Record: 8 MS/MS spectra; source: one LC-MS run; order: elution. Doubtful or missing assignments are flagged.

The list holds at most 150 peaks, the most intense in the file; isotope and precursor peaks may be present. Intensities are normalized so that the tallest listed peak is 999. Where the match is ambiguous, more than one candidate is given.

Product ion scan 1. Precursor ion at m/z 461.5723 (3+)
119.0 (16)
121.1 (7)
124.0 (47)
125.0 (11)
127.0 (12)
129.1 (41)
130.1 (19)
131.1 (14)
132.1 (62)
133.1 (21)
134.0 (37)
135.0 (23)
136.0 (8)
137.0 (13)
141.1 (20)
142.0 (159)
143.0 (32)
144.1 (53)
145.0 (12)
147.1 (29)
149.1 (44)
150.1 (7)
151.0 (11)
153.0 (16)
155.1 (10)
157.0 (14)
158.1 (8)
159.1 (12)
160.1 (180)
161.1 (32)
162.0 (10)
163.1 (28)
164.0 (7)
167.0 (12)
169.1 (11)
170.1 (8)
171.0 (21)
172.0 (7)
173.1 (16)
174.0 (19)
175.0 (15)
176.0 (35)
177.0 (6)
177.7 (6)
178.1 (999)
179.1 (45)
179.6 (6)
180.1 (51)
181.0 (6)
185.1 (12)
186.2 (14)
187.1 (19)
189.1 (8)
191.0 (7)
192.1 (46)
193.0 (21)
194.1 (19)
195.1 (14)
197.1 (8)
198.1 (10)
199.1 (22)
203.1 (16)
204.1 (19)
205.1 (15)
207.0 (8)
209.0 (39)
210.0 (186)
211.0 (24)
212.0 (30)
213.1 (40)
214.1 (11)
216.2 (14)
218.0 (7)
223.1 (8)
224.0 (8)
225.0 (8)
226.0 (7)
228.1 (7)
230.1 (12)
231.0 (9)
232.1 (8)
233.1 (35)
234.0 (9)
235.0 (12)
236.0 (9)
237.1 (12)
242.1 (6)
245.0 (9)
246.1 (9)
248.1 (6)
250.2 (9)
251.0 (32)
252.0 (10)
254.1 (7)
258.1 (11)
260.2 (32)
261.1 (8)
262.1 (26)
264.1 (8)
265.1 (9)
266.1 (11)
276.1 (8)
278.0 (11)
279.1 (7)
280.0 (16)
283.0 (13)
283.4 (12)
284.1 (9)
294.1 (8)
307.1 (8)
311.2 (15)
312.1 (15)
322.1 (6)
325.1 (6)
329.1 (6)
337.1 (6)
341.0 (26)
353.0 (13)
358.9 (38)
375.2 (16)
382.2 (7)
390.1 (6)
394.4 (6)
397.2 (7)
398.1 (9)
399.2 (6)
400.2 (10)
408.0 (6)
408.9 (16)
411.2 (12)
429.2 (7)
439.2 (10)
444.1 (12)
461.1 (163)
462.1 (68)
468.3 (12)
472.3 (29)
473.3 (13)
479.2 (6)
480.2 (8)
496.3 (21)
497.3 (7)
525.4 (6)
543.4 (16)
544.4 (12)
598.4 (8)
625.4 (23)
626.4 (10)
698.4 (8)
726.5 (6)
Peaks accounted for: 147.1 y1 | 260.2 y2 | 472.3 y4 | 496.3 b4 | 625.4 b5 | 129.1 y1-H2O | 497.3 b4 M+1 | 626.4 b5 M+1
Peptide candidates:
- (+57.02)-RPQGETNAPDLK (prob. 40%)
- another sequence or form (prob. 60%)
Measured neutral mass: 1381.695 Da

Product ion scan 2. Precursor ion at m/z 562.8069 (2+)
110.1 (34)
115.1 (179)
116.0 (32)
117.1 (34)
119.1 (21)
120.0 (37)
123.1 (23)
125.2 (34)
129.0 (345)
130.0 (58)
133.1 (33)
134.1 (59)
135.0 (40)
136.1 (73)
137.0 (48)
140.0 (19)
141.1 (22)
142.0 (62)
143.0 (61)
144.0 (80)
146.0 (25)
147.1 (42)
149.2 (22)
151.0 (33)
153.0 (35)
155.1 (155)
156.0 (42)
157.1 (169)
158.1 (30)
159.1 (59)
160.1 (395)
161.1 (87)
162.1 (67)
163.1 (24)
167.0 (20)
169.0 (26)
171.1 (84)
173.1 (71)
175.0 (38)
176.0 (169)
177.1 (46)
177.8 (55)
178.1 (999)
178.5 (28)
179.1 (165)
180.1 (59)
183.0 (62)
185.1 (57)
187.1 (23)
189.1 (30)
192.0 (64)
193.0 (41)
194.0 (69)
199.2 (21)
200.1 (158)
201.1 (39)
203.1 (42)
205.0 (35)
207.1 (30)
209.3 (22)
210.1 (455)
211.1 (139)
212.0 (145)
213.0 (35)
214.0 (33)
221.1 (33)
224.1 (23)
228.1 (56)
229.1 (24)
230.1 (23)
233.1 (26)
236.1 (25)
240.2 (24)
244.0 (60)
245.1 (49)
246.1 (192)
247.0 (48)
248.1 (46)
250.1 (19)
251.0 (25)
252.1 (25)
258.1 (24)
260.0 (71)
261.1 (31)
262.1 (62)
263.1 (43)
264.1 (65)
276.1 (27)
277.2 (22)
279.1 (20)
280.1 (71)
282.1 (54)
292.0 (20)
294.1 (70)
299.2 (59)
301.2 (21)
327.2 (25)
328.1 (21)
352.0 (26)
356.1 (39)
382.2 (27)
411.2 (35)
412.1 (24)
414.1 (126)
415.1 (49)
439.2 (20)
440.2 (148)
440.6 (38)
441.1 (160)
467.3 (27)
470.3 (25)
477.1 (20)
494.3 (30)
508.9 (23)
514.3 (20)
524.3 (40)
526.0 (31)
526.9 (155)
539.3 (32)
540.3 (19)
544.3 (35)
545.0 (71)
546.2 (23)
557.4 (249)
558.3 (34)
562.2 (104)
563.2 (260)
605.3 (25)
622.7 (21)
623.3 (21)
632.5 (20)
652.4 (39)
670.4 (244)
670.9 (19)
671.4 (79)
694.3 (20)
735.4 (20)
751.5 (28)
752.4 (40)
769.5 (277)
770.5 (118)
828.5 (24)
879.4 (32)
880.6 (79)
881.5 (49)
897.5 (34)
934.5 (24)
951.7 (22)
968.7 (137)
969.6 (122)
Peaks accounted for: 147.1 y1 | 470.3 y3 | 557.4 y4 | 670.4 y5 | 769.5 y6 | 897.5 y7 | 968.7 y8 | 157.1 b2 | 228.1 b3 | 539.3 y4-H2O | 652.4 y5-H2O | 210.1 b3-H2O | 200.1 a3 | 129.0 a2 or y1-H2O | 558.3 y4 M+1 | 770.5 y6 M+1
Peptide candidates:
- GVAQVISH(+57.02)EK (prob. 70%)
- another sequence or form (prob. 30%)
Measured neutral mass: 1123.599 Da

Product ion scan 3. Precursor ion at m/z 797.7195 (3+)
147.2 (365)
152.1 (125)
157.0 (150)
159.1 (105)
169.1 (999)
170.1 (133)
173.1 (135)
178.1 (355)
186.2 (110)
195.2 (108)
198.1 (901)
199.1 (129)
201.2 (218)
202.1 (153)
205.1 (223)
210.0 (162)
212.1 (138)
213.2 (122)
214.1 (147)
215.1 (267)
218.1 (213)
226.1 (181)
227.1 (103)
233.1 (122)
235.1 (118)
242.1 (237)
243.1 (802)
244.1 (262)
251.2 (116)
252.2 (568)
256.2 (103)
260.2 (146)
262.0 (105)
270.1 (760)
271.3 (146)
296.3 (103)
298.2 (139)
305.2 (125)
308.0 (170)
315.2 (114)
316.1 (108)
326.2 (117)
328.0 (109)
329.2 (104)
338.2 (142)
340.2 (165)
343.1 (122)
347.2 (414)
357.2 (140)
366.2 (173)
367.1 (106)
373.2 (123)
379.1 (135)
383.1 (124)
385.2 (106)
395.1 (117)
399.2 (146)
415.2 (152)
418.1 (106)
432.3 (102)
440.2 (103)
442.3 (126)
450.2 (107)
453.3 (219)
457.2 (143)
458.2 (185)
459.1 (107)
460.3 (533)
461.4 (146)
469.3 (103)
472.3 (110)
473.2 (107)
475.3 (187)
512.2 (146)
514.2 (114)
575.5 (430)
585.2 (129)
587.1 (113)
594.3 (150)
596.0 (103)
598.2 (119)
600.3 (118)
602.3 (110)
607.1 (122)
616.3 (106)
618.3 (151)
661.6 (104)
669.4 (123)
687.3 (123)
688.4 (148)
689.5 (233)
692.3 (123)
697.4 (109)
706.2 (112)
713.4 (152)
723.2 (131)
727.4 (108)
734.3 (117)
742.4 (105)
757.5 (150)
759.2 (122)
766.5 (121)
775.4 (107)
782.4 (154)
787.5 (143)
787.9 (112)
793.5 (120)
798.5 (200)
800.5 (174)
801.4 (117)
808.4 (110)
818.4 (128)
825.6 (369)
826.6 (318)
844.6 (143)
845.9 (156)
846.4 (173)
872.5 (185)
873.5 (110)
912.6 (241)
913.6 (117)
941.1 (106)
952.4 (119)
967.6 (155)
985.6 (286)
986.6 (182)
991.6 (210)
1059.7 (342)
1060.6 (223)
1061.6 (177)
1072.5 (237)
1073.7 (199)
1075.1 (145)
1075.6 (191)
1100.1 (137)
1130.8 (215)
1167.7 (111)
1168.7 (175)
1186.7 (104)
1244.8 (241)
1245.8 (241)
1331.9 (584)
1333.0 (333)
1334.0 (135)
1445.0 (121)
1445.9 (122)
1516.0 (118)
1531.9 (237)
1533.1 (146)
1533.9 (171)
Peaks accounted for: 147.2 y1 | 260.2 y2 | 347.2 y3 | 460.3 y4 | 575.5 y5 | 688.4 y6 | 825.6 y7 | 912.6 y8 | 1059.7 y9 | 1130.8 y10 | 1244.8 y11 | 1331.9 y12 | 1445.0 y13 | 723.2 y13++ | 1531.9 y14 | 766.5 y14++ | 846.4 y15++ | 1075.1 y20++ | 243.1 b2 | 340.2 b3 | 461.4 y4 M+1 | 913.6 y8 M+1 | 1333.0 y12 M+1 | 1445.9 y13 M+1 | 1533.1 y14 M+1
Peptide candidates:
- (+57.02)-GQPATMGC(+57.02)SISNAFSHIDISLK (prob. 70%)
- another sequence or form (prob. 30%)
Measured neutral mass: 2390.137 Da

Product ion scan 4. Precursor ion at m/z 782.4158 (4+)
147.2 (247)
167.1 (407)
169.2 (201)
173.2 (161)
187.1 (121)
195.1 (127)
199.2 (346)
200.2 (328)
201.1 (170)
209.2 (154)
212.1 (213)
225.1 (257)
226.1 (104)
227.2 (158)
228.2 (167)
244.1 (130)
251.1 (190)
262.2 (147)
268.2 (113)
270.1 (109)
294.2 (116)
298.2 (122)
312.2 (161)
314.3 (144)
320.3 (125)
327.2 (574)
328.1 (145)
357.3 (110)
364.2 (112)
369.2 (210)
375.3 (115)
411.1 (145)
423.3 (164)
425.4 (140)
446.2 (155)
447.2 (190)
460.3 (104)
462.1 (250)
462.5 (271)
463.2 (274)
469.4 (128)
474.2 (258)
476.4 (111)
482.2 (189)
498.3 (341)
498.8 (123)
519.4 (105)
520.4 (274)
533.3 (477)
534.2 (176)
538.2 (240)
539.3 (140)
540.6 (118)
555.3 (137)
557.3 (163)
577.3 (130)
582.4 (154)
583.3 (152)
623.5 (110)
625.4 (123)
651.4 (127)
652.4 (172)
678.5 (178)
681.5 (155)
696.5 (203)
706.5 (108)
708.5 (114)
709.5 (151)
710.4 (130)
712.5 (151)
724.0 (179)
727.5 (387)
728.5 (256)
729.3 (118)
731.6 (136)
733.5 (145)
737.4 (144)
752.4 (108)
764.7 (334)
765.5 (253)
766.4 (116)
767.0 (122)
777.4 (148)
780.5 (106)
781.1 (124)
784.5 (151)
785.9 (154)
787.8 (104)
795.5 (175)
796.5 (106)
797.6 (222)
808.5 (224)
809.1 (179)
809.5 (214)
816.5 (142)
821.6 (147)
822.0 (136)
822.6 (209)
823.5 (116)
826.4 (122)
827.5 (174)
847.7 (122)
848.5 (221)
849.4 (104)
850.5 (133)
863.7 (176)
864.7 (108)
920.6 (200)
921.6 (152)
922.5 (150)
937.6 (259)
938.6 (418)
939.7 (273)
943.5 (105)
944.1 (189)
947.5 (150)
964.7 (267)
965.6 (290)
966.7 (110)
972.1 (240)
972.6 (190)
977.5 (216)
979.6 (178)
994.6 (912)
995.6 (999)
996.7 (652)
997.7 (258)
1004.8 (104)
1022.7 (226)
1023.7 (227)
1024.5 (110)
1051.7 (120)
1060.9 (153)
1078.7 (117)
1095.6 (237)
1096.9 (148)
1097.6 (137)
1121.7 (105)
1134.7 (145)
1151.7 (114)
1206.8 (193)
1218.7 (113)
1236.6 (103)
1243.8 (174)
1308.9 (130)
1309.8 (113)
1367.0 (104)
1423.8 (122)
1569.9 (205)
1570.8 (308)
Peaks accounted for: 147.2 y1 | 262.2 y2 | 375.3 y3 | 462.5 y4 | 533.3 y5 | 727.5 y6 | 994.6 y9 | 1095.6 y10 | 938.6 y25+++ | 227.2 b2 | 314.3 b3 | 764.7 b7 | 863.7 b8 | 964.7 b9 | 1308.9 b12 | 709.5 y6-H2O | 808.5 y7-H2O | 199.2 a2 | 534.2 y5 M+1 | 864.7 b8 M+1 | 1309.8 b12 M+1
Peptide candidates:
- LLSHSLLVTLAC(+57.02)HLPNDFTPAVH(+57.02)ASLDK (prob. 75%)
- another sequence or form (prob. 25%)
Measured neutral mass: 3125.634 Da

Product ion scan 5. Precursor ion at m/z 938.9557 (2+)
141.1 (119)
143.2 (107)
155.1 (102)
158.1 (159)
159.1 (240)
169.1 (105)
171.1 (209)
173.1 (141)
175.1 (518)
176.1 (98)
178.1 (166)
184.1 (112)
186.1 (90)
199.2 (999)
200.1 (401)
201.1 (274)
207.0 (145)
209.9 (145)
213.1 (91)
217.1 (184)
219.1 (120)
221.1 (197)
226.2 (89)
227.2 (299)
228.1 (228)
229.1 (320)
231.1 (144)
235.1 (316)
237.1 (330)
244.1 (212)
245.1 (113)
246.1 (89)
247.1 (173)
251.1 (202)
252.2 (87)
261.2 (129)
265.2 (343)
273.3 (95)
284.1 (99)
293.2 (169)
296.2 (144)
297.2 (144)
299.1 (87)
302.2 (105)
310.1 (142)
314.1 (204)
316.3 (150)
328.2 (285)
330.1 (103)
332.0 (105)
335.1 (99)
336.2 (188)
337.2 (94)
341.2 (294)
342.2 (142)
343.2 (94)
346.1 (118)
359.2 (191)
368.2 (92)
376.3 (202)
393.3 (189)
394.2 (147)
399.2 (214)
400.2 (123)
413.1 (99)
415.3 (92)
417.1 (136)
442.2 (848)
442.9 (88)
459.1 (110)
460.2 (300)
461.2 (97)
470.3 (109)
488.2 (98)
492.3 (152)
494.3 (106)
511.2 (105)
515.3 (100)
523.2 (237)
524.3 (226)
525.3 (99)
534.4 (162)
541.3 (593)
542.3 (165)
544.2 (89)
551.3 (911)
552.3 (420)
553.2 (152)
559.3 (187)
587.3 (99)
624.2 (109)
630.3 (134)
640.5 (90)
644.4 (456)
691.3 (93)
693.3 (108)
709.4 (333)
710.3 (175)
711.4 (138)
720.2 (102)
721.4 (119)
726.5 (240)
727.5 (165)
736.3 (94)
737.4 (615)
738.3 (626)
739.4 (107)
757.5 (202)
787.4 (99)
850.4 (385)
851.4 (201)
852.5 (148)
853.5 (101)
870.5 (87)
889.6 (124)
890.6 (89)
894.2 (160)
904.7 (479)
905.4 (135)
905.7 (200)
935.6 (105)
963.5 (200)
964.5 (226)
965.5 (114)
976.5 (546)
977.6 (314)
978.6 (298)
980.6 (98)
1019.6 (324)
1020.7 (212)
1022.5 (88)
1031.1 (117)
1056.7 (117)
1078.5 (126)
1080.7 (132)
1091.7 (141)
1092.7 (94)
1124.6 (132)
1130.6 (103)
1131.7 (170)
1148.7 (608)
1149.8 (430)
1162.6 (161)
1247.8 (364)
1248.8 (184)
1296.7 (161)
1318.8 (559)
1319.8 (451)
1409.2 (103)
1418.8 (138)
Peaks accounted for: 175.1 y1 | 587.3 y5 | 644.4 y6 | 757.5 y7 | 904.7 y8 | 1019.6 y9 | 1148.7 y10 | 1247.8 y11 | 1318.8 y12 | 709.4 y13++ | 244.1 b2 | 359.2 b3 | 460.2 b4 | 559.3 b5 | 630.3 b6 | 1418.8 b13 | 226.2 b2-H2O | 341.2 b3-H2O | 541.3 b5-H2O | 461.2 b4 M+1 | 542.3 b5-H2O M+1 | 1020.7 y9 M+1 | 1149.8 y10 M+1 | 1248.8 y11 M+1 | 1319.8 y12 M+1
Peptide candidates:
- (+43.01)-AEDTVAVEDFLGQNGLR (prob. 75%)
- another sequence or form (prob. 25%)
Measured neutral mass: 1875.897 Da

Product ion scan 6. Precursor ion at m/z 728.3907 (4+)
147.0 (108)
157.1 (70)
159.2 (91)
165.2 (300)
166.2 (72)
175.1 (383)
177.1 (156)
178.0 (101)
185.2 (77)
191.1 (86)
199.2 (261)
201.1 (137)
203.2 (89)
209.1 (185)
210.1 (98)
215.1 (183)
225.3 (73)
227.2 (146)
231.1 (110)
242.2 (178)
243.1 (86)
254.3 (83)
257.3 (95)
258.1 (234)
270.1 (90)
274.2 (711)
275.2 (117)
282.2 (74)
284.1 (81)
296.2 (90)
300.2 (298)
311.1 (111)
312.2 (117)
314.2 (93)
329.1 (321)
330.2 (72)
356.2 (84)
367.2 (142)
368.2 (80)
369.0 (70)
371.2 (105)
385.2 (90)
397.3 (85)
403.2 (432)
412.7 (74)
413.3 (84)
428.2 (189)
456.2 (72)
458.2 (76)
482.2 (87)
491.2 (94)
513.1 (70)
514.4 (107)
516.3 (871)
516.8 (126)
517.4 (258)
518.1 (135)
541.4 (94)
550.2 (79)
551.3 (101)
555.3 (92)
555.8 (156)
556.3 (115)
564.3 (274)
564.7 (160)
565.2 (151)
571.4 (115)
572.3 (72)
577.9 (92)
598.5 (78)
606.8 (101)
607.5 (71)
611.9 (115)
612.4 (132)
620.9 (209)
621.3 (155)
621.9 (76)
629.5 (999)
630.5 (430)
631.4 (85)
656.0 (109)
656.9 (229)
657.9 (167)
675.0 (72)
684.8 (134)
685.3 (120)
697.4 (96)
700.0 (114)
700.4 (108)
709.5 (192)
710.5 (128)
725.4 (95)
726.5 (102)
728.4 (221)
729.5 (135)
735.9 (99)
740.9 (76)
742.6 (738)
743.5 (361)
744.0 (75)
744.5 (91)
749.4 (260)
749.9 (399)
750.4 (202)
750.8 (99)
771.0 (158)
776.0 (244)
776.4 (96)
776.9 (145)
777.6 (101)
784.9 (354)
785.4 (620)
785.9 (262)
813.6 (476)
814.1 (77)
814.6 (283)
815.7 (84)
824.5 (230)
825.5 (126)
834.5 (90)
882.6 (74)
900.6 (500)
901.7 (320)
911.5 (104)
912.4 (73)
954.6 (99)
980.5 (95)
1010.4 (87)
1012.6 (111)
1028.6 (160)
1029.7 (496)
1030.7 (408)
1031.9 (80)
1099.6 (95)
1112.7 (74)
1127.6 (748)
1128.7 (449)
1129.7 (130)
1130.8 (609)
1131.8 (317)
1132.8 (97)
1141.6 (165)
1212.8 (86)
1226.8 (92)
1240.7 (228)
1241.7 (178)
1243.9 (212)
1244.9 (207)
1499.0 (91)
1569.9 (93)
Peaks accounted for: 175.1 y1 | 274.2 y2 | 403.2 y3 | 516.3 y4 | 629.5 y5 | 742.6 y6 | 813.6 y7 | 900.6 y8 | 1029.7 y9 | 1130.8 y10 | 1243.9 y11 | 709.5 b7 | 824.5 b8 | 412.7 b8++ | 911.5 b9 | 456.2 b9++ | 1127.6 b11 | 564.3 b11++ | 1240.7 b12 | 620.9 b12++ | 684.8 b13++ | 749.9 b14++ | 784.9 b15++ | 834.5 b16++ | 1141.6 b22++ | 257.3 y2-NH3 | 1012.6 y9-NH3 | 1112.7 y10-H2O | 1226.8 y11-NH3 | 980.5 b10-H2O | 1099.6 a11 | 630.5 y5 M+1 | 743.5 y6 M+1 | 825.5 b8 M+1 | 901.7 y8 M+1 | 912.4 b9 M+1 | 1030.7 y9 M+1 | 1128.7 b11 M+1 | 1131.8 y10 M+1 | 1241.7 b12 M+1 | 1244.9 y11 M+1
Peptide candidates:
- VN(+0.98)GRPLADSSELQEAVLTESALLLEVR (prob. 98%)
Mods: deamidation on N2
Explained intensity: 48%
Measured neutral mass: 2909.534 Da

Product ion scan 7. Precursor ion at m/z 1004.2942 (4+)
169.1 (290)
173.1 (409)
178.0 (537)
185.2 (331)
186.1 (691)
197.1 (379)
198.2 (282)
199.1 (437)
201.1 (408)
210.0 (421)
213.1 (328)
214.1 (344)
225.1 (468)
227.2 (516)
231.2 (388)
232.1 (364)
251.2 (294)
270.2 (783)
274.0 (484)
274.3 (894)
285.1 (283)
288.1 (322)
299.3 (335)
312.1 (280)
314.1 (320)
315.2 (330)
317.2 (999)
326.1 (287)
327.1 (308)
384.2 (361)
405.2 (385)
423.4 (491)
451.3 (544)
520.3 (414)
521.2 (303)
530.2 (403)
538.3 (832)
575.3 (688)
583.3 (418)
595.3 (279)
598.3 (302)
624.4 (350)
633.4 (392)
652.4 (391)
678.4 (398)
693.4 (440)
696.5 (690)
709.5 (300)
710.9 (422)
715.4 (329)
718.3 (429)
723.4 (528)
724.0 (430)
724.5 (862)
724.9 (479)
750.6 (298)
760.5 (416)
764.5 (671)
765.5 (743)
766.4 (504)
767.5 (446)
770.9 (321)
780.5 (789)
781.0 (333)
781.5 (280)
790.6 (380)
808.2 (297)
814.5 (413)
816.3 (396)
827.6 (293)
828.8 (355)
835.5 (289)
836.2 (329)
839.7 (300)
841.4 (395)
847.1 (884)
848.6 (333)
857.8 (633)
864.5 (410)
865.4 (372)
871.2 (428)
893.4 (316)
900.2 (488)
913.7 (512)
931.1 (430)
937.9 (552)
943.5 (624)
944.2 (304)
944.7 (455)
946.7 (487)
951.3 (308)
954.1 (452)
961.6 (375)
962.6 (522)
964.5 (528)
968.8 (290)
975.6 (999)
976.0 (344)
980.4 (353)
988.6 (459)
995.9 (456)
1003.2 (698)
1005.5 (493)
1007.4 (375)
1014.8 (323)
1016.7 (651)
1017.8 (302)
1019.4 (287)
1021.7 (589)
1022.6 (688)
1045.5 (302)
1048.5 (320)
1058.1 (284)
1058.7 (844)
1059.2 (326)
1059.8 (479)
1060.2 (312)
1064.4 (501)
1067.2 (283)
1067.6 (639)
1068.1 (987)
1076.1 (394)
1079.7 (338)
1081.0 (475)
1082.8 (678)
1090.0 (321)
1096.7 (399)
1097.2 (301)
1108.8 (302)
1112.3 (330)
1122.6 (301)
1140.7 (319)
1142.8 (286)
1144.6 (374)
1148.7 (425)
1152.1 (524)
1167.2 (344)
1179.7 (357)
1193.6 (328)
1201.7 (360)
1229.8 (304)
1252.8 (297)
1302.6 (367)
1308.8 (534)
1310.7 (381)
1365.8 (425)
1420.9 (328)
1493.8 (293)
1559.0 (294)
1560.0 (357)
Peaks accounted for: 231.2 y2 | 808.2 y15++ | 227.2 b2 | 314.1 b3 | 451.3 b4 | 538.3 b5 | 326.1 b6++ | 764.5 b7 | 964.5 b9 | 1148.7 b11 | 1308.8 b12 | 1559.0 b14 | 1016.7 b18++ | 1058.1 b19-H2O++ | 199.1 a2 | 835.5 a8 | 1067.2 b19++ or b29+++ | 1560.0 b14 M+1
Peptide candidates:
- LLSHSLLVTLAC(+57.02)HLPNDFTPAVHASLDKFLANVSTVL (prob. 90%)
Mods: carbamidomethylation on C12
Explained intensity: 12%
Measured neutral mass: 4013.148 Da

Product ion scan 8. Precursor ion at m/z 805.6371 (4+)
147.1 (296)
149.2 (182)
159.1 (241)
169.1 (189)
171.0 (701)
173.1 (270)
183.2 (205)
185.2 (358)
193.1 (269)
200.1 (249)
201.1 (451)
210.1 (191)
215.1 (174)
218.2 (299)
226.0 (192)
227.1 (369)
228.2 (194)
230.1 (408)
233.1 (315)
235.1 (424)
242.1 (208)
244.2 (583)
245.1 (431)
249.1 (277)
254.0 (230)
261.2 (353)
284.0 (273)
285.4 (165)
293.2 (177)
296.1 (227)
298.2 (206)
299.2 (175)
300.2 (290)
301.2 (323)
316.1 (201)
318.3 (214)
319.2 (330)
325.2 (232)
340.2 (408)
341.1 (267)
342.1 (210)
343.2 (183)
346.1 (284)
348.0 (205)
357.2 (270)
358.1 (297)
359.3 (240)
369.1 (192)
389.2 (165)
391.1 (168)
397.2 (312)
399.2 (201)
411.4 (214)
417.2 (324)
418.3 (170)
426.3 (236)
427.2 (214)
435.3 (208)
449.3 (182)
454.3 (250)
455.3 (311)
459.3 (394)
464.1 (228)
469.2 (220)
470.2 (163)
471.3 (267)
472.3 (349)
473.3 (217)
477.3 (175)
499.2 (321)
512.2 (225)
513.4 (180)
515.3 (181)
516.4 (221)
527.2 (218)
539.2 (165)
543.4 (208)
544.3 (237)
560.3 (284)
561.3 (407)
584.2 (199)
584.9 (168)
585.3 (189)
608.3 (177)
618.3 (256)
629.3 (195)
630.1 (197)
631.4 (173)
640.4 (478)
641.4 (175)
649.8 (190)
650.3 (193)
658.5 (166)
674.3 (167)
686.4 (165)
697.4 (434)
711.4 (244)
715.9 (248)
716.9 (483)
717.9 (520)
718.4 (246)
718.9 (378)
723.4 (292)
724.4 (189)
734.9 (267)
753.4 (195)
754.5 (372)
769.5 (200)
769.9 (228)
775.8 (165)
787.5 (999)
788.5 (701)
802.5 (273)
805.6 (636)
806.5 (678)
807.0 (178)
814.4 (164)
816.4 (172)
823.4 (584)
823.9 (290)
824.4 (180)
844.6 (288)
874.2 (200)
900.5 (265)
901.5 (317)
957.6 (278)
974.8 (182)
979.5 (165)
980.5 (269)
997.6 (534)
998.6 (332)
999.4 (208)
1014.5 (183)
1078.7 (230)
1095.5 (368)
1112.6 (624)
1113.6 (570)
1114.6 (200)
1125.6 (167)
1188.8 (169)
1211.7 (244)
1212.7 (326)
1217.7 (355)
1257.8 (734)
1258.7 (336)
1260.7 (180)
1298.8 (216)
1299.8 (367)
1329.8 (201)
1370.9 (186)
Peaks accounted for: none made
Peptide candidates: none found
Measured neutral mass: 3218.519 Da

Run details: Digest: trypsin. The data were collected using HCD fragmentation. MS2 resolution: low (0.5 m/z tolerance).